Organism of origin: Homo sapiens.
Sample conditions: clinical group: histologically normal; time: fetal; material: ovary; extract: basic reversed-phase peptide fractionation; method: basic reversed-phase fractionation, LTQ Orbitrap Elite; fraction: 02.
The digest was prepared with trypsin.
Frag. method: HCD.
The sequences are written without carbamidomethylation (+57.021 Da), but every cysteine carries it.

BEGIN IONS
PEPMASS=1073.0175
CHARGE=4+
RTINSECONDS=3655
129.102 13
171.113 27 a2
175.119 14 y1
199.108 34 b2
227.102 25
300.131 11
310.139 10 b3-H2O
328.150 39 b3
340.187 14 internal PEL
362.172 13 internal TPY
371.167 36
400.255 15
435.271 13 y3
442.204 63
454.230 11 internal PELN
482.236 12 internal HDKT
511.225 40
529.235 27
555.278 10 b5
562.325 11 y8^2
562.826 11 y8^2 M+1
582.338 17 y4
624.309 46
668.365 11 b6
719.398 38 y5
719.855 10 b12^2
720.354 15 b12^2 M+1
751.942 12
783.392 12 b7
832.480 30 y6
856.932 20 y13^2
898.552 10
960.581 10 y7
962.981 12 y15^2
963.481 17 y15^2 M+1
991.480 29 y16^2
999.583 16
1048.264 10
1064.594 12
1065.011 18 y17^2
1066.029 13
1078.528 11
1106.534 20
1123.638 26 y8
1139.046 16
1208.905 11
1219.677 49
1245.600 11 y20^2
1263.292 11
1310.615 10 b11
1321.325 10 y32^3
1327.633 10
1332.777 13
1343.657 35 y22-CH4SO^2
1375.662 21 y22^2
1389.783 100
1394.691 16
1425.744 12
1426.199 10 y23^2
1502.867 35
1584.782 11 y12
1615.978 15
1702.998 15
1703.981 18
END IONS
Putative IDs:
1. TPELNLDQFHDKTPYTIM(ox)FGPDKCGEDYKLHFIFR 99%
PTMs: oxidation on M18
Chemical formula: C196H286N48O57S2
Error: +0.3 ppm
Share of listed intensity explained: 46%
Bonds covered: 21 of 34
Measured neutral mass: 4288.041 Da
Residues the ladder does not order: T1-P2, L4-N5, Q8-D11, P14-Y15, T16-M18, P21-D22, C24-D27, I33-F34